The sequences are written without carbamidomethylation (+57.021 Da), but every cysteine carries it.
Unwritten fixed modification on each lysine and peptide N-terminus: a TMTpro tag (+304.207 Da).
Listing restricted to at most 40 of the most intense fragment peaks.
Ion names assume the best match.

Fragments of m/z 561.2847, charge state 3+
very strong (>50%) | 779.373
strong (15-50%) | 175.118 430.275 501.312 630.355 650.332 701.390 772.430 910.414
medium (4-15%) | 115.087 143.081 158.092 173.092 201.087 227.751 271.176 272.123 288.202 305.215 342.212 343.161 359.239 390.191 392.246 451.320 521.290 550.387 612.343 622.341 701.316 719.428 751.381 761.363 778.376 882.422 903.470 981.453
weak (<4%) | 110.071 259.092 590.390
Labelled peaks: y1 +R = 175.118 | y2 +L = 288.202 | y3 +A = 359.239 | y4 +A = 430.275 | y5 +A = 501.312 | y6 +E = 630.355 | y7 +A = 701.390 | y8 +A = 772.430 | y9 +M = 903.470 | b1 +S = 392.246 | b2 +E = 521.290 | b3 +E = 650.332 | b4 +E = 779.373 | b5 +M = 910.414 | b6 +A = 981.453 | y1-NH3 = 158.092 | y2-NH3 = 271.176 | y3-NH3 = 342.212 | y6-H2O = 612.343 | b4-H2O = 761.363 | a3 = 622.341 | a4 = 751.381 | a5 = 882.422 | AA-CO internal = 115.087 | AA internal = 143.081 | AE-CO internal = 173.092 | AE internal = 201.087 | EE internal = 259.092 | AAE internal = 272.123 | AAEA internal = 343.161 | intact tag = 305.215
Call: SEEEMAAEAAALR - secure
Modified residues: only the fixed ones; Chemical formula: C63[13C]7H117N17[15N]2O26S; Monoisotopic mass: 1680.8313 Da; Cleavages seen: 12 of 12; Source protein: Bis(5'-adenosyl)-triphosphatase (FHIT, P49789); Protein positions: 131-143

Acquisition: The biological material was derived from Homo sapiens. The sample: material: cells. Protease used: trypsin. Fragmentation technique: HCD.